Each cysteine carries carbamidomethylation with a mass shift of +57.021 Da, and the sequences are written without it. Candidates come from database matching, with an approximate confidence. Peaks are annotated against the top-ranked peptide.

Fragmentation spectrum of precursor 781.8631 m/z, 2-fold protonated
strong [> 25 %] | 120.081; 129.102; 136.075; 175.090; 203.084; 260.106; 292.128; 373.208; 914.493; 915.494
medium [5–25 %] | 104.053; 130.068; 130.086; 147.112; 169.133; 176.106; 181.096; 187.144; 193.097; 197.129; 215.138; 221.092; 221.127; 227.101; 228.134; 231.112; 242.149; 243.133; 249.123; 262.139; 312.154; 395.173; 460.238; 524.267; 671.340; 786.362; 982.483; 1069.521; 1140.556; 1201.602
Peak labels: y_1+ 147.112, y_2+ 262.139, y_4+ 524.267, y_5+ 671.340, y_6+ 786.362, y_8+ 982.483, y_9+ 1069.521, y_10+ 1140.556, b_2+ 203.084, b_3+ 260.106, y_1-H2O+ 129.102, y_1-NH3+ 130.086, a_2+ 175.090, internal-PV-CO 169.133, internal-GY-CO 193.097, internal-PV 197.129, internal-GY 221.092, internal-AGY 292.128, internal-PVD 312.154, imm M 104.053, imm F 120.081, imm Y 136.075
Top hit: MAGYASPVDFYVDK (secure)
Chemical formula: C72H103N15O22S; Intensity explained: 63%; Bond coverage: 10 of 13; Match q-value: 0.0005; Observed mass: 1561.712 Da; Residues whose order the peaks leave open: M1-A2, P7-V8, Y11-V12

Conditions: Proteolytic enzyme: trypsin. MS instrument: Q Exactive | fragmentation: HCD.